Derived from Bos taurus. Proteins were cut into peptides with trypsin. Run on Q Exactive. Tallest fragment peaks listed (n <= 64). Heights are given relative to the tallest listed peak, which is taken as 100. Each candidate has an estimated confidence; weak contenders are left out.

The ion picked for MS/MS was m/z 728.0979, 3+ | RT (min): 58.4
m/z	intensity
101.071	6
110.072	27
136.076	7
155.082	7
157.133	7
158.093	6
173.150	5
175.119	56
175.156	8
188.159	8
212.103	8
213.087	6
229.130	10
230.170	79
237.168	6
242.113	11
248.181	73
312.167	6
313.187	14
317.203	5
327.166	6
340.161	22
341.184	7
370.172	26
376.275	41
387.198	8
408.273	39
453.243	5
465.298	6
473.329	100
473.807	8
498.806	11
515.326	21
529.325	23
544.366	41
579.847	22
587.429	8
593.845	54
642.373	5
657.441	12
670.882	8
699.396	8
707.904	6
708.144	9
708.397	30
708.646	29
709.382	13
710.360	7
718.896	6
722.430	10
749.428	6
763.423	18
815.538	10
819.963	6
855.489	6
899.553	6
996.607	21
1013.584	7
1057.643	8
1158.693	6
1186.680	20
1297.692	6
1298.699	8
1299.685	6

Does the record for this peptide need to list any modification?
Yes, it has a TMT 6/10/11-plex tag on the N-terminus, a TMT 6/10/11-plex tag on K1 and a TMT 6/10/11-plex tag on K14.

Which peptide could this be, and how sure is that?
(+229.16)-K(+229.16)LDNQEPGGQIAPK(+229.16) (confident)

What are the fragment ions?
101.071 = Q immonium | 155.082 = internal-PG | 212.103 = internal-PGG | 230.170 = tag ion | 237.168 = y2++ | 313.187 = internal-QIA | 340.161 = internal-PGGQ | 376.275 = y1 | 408.273 = b3++ | 453.243 = internal-PGGQI | 465.298 = b4++ | 473.329 = y2 | 498.806 = y8++ | 529.325 = b5++ | 544.366 = y3 | 587.429 = b1 | 593.845 = b6++ | 642.373 = b7++ | 670.882 = b8++ | 699.396 = b9++ | 722.430 = p-NH3+++ | 763.423 = b10++ | 815.538 = b3 | 819.963 = b11++ | 855.489 = b12++ | 899.553 = y7 | 996.607 = y8 | 1057.643 = b5 | 1158.693 = a6 | 1186.680 = b6

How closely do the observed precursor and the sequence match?
Taking 728.0981 as the calculated m/z, the error equals -0.3 ppm.

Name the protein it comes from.
Alpha-2-antiplasmin (SERPINF2, P28800), residues 52 to 65.

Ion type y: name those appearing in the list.
y1, y2, y3, y7 and y8.

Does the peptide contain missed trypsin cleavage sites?
1, namely after K1.